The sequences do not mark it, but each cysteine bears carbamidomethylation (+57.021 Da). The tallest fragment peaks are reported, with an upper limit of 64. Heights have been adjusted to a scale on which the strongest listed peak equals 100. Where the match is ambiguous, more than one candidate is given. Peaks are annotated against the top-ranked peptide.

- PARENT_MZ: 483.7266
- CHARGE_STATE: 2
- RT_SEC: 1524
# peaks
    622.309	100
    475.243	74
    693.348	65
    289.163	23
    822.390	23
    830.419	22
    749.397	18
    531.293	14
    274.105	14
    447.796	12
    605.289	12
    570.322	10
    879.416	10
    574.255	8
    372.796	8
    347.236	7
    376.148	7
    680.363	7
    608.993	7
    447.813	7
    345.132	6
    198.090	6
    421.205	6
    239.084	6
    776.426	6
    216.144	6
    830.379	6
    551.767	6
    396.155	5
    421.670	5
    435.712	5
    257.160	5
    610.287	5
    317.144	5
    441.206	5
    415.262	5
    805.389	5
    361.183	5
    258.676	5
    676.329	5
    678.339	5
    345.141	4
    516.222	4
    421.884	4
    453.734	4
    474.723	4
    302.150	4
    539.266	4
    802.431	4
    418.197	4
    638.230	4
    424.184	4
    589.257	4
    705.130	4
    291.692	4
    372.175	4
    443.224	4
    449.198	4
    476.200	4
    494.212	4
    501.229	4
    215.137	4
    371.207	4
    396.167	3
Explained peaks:
y2 289.163
y3 475.243
y4 622.309
y5 693.348
y6 822.390
y7 879.416
b3 274.105
b4 345.141
y4-NH3 605.289
y5-NH3 676.329
a4 317.144
prec-H2O²⁺ 474.723
Proposed peptides:
1. SGEAFWNR [almost certain, 99%]
Formula: C43H59N13O13
Calculated mass: 965.4355 Da
Precursor mass error: +3.2 ppm
Cleavages seen: 6 of 7
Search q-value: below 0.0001
Neutral mass: 965.439 Da
Order not fixed by the main ion series: N7-R8

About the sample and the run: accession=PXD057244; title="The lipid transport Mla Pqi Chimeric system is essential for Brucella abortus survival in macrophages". Species of origin: Brucella abortus. Recorded for this sample: material: cell lysate; extract: Strep-tag affinity pull-down of MpcA (MagStrep XT beads). Digestion of the proteins employed trypsin. Instrument of acquisition: timsTOF Pro.